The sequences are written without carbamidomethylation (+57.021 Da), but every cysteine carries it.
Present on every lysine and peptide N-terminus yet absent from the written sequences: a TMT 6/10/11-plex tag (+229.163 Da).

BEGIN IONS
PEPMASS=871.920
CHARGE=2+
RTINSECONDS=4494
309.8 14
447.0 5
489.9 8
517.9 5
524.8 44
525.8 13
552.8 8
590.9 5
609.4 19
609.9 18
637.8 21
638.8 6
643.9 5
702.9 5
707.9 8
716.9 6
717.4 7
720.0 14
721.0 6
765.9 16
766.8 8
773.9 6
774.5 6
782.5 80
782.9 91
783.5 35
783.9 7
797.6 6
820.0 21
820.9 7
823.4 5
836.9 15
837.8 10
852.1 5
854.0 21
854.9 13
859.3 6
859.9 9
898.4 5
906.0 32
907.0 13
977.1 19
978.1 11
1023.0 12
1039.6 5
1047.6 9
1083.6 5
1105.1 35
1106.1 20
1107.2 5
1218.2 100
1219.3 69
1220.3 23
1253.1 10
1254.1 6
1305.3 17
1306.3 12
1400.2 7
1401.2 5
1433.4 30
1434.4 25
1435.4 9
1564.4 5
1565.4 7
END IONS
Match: IFTEGEAQISQMC
Assignment confidence: 0.99
Elemental formula: C71[13C]4H120N17[15N]O25S2; Share of listed intensity explained: 59%; Measured neutral mass: 1741.825 Da; Stretches of unproven order: G5-E6
Ion assignments: 309.8: y_2 | 489.9: b_2 | 524.8: y_4 | 525.8: y_4 iso1 | 590.9: b_3 | 637.8: y_5 | 638.8: y_5 iso1 | 720.0: b_4 | 721.0: b_4 iso1 | 765.9: y_6 | 766.8: y_6 iso1 | 820.0: y_7-NH3 | 820.9: y_7-NH3 iso1 | 836.9: y_7 | 837.8: y_7 iso1 | 906.0: b_6 | 907.0: b_6 iso1 | 977.1: b_7 | 978.1: b_7 iso1 | 1023.0: y_9 | 1105.1: b_8 | 1106.1: b_8 iso1 | 1218.2: b_9 | 1219.3: b_9 iso1 | 1253.1: y_11 | 1254.1: y_11 iso1 | 1305.3: b_10 | 1306.3: b_10 iso1 | 1400.2: y_12 | 1401.2: y_12 iso1 | 1433.4: b_11 | 1434.4: b_11 iso1 | 1564.4: b_12

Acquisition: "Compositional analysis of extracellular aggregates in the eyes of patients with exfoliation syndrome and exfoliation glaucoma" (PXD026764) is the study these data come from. Sample source (organism): Homo sapiens. Digestion: trypsin. Tandem mass spectra were obtained on Orbitrap Fusion by means of CID fragmentation. MS2 resolution: low (0.5 m/z tolerance).